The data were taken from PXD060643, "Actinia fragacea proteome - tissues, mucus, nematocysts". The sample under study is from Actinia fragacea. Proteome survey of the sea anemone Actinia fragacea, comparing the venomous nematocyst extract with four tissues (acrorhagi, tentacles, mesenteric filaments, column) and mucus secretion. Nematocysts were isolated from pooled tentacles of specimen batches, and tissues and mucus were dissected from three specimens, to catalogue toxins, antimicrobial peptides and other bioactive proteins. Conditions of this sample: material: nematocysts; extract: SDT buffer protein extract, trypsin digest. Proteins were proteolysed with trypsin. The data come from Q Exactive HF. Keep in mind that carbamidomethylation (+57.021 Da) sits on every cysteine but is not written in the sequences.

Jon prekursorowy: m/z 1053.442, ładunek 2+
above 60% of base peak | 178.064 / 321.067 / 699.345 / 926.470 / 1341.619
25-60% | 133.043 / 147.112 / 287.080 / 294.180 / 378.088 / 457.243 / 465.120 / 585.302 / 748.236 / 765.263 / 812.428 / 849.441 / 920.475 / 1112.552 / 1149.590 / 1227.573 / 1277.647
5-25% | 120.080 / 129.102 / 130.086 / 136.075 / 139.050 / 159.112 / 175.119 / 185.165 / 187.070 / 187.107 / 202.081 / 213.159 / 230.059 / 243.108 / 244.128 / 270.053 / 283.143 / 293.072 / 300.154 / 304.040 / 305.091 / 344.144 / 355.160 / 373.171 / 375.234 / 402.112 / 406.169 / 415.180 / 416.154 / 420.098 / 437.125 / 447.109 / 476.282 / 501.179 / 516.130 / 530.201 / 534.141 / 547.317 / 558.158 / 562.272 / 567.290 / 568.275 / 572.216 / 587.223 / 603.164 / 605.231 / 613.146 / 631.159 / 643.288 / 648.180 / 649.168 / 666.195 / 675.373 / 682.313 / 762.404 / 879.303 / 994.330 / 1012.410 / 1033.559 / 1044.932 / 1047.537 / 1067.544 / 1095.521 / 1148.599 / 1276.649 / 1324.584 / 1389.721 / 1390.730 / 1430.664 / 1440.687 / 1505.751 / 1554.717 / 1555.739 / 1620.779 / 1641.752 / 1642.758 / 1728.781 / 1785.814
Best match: CCGSSNVNDWNINQYFK, 99%
Mods: only the fixed ones; Formula: C89H128N26O30S2; Theoretical neutral mass: 2104.8731 Da; Cleavages seen: 15 of 16; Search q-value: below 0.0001; Source protein: Tetraspanin (LOC116305016, A0A6P8IUG2); Protein positions: 149-165; Neutral mass: 2104.869 Da; Order not fixed by the main ion series: none
Ions assigned: y10 at 1341.619; y5 at 699.345; b2 at 321.067; y7 at 926.470; y2 at 294.180; y3 at 457.243; b3 at 378.088; y8 at 1112.552; y6 at 812.428; a1 at 133.043; b4 at 465.120; internal CGS-H2O at 287.080; y4 at 585.302; y9 at 1227.573; b7-NH3 at 748.236; y1 at 147.112; b7 at 765.263; imm(Y) at 136.075; b6 at 666.195; y1-H2O at 129.102; y13 isotope at 1642.758; y11 at 1440.687; p-NH3++ at 1044.932; y15 at 1785.814; internal NQY at 406.169; internal NQ at 243.108; y13 at 1641.752; y12 at 1554.717; y10-NH3 at 1324.584; a2 at 293.072; b4-H2O at 447.109; internal NDWN at 530.201; a4 at 437.125; y4-NH3 at 568.275; y5-NH3 at 682.313; b6-H2O at 648.180; b9 at 994.330; b5-H2O at 534.141; y14 at 1728.781; y1-NH3 at 130.086; y4-H2O at 567.290; b6-NH3 at 649.168; imm(F) at 120.080; internal SN at 202.081; internal NDW at 416.154; b8 at 879.303; y8-NH3 at 1095.521; internal CGS at 305.091